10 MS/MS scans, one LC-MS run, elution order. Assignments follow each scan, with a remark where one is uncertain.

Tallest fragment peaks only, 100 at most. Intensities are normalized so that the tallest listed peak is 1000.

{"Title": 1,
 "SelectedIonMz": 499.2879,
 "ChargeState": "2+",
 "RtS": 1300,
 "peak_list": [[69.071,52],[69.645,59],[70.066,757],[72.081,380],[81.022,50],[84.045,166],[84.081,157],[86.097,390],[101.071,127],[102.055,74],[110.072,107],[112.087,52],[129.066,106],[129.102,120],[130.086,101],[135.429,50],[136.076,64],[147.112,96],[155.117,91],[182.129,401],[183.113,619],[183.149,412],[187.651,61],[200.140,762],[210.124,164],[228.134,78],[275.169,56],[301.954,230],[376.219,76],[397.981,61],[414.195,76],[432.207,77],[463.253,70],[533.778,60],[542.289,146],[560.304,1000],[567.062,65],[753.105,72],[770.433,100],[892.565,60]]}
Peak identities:
- 147.112: y1
- 275.169: y2
- 376.219: y3
- 463.253: y4
- 560.304: y5
- 770.433: y7
- 228.134: b2
- 129.102: y1-H2O
- 130.086: y1-NH3
- 542.289: y5-H2O
- 210.124: b2-H2O
- 101.071: a1
- 200.140: a2
- 414.195: int(PSTQ)
- 70.066: Imm-P
- 72.081: Imm-V
- 84.045: Imm-Q-NH3
- 84.081: Imm-K-NH3
- 86.097: Imm-L/I
Possible identities: {"QVPIPSTQK": "95%"}

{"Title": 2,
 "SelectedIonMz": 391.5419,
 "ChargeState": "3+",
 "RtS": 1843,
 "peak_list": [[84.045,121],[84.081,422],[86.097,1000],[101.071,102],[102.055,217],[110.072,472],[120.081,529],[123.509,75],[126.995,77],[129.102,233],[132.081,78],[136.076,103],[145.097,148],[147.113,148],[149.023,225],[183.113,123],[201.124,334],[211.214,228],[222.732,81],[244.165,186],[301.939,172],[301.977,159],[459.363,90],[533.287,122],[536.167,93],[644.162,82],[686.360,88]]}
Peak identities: none
Possible identities: unknown

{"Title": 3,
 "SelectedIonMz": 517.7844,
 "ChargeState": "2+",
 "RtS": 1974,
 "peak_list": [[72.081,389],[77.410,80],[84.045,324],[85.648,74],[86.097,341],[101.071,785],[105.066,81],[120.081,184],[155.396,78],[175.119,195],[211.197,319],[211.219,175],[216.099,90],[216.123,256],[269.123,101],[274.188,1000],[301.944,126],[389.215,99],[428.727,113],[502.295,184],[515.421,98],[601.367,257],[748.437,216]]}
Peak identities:
- 175.119: y1
- 274.188: y2
- 389.215: y3
- 502.295: y4
- 601.367: y5
- 748.437: y6
- 269.123: b3-H2O
- 216.099: int(SQ)
- 72.081: Imm-V
- 84.045: Imm-Q-NH3
- 86.097: Imm-L/I
- 101.071: Imm-Q
- 120.081: Imm-F
Possible identities: {"ASQFVLDVR": "98%"}

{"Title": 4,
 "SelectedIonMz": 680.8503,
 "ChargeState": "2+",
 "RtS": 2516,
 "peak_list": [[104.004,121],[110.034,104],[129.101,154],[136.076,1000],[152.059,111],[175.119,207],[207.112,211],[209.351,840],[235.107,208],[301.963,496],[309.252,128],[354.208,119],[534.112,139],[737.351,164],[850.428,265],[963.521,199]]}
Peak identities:
- 175.119: y1
- 737.351: y6
- 850.428: y7
- 963.521: y8
- 235.107: b2
- 207.112: a2
- 136.076: Imm-Y
Possible identities: {"AYYLLNEATFR": "95%"}

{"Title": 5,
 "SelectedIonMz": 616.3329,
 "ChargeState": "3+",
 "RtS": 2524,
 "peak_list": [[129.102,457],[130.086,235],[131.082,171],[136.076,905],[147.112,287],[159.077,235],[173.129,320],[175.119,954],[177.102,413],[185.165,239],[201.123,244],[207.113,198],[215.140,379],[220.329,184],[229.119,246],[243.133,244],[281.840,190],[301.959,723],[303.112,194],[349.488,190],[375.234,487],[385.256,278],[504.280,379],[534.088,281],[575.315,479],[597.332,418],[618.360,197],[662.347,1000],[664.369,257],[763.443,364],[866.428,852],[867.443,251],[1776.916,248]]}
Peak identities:
- 175.119: y1
- 375.234: y3
- 504.280: y4
- 575.315: y5
- 662.347: y6
- 866.428: y8
- 867.443: y17(2+)
- 664.369: b7
- 763.443: b8
- 131.082: int(SA-CO)
- 159.077: int(SA)
- 173.129: int(SL-CO)
- 201.123: int(SL)
Possible identities: {"IGAVHSVVFAGFSAESLR": "99%"}

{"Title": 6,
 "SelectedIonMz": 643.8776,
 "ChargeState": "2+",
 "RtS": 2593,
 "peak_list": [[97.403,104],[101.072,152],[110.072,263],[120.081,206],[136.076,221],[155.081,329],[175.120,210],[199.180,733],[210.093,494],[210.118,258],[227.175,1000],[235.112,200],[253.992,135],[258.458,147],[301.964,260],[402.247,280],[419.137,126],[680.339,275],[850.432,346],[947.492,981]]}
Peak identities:
- 175.120: y1
- 402.247: y3
- 680.339: y5
- 850.432: y7
- 947.492: y8
- 227.175: b2
- 199.180: a2
- 155.081: int(PG)
- 101.072: Imm-Q
- 136.076: Imm-Y
Possible identities: {"ILIPGIYDQVR": "98%"}

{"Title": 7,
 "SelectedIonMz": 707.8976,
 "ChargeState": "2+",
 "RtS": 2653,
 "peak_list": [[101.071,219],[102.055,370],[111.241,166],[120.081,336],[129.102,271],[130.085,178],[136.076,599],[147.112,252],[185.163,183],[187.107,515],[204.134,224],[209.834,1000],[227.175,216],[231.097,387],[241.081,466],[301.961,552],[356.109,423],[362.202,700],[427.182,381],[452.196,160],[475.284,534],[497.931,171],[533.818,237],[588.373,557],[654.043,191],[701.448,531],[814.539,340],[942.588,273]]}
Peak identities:
- 147.112: y1
- 204.134: y2
- 362.202: y4
- 475.284: y5
- 588.373: y6
- 701.448: y7
- 814.539: y8
- 942.588: y9
- 129.102: y1-H2O
- 130.085: y1-NH3
- 187.107: y2-NH3
- 241.081: b2-H2O
- 356.109: b3-H2O
- 102.055: a1
- 231.097: a2
- 227.175: int(II)
- 101.071: Imm-Q
Possible identities: {"EEDVQIILLGTGK": "90%"}

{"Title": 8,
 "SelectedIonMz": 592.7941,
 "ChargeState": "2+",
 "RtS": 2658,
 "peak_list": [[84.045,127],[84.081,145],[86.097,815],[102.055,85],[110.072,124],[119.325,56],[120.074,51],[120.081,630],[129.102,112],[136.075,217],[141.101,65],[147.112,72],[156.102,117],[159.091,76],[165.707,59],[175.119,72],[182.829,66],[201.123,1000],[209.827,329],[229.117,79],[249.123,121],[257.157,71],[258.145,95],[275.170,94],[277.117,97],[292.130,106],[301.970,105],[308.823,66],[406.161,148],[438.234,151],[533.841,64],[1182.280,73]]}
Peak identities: none
Possible identities: unidentified

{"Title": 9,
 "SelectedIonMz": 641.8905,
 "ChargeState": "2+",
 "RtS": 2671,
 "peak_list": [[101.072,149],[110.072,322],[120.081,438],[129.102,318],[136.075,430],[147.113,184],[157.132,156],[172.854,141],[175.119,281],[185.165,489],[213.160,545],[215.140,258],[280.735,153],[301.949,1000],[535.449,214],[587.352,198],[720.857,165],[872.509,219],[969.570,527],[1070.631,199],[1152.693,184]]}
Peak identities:
- 175.119: y1
- 587.352: y5
- 872.509: y8
- 969.570: y9
- 1070.631: y10
- 213.160: b2
- 185.165: a2
Possible identities: {"VLTPSVVLEAVR": "90%"}

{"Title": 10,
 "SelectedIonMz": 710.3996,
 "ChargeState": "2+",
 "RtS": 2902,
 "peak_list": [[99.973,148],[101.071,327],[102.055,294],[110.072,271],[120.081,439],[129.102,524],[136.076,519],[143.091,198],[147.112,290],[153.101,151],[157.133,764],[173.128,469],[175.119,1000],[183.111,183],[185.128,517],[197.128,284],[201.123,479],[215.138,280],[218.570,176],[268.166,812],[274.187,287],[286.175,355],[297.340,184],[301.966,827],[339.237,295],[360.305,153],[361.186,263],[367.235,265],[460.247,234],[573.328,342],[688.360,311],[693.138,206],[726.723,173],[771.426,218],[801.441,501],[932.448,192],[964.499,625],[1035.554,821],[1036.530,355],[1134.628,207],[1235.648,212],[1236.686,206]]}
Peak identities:
- 175.119: y1
- 361.186: y3
- 460.247: y4
- 573.328: y5
- 688.360: y6
- 801.441: y7
- 964.499: y8
- 1035.554: y9
- 1134.628: y10
- 1235.648: y11
- 185.128: b2
- 286.175: b3
- 268.166: b3-H2O
- 367.235: b4-H2O
- 157.133: a2
- 173.128: int(TV-CO)
- 183.111: int(TV-H2O)
- 197.128: int(LT-H2O)
- 201.123: int(TV)
- 215.138: int(LT)
- 136.076: Imm-Y
Possible identities: {"ALTVAYLDLVADR": "99%"}

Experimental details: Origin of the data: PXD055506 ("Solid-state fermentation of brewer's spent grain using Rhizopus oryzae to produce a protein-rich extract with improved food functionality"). Species listed for the study: Hordeum vulgare and Rhizopus arrhizus. Sample conditions: treatment: solid-state fermentation with Rhizopus oryzae. Digest: trypsin. Precursors were fragmented using HCD; instrument: Q Exactive HF.